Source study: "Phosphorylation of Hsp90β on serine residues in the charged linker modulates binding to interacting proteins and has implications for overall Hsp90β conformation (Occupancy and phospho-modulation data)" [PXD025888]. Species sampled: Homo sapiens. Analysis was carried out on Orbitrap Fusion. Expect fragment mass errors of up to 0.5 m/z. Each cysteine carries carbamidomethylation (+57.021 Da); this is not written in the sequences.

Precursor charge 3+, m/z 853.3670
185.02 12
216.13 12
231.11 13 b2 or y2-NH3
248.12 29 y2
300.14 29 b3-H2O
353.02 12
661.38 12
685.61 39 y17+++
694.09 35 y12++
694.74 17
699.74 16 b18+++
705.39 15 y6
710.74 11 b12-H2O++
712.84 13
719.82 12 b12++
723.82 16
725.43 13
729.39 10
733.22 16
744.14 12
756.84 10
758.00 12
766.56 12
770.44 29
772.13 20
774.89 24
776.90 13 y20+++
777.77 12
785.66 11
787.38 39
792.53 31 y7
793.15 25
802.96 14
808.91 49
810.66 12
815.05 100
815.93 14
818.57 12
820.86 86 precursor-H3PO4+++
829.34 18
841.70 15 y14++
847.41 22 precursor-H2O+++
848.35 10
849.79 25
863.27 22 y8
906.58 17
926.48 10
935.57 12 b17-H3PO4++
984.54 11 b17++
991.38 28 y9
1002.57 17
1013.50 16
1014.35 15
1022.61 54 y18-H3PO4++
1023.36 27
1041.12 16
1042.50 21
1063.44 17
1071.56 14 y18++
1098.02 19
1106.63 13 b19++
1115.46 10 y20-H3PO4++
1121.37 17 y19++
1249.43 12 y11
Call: ETSVSKEDT[+79.9663]DHEEKASNEDVTK 60%; alternatively ETSVS[+79.9663]KEDTDHEEKASNEDVTK 35%
The fragments leave the site open.
From protein: PC4 and SFRS1-interacting protein (PSIP1, O75475) | Species: Homo sapiens | Precursor neutral mass: 2557.079 Da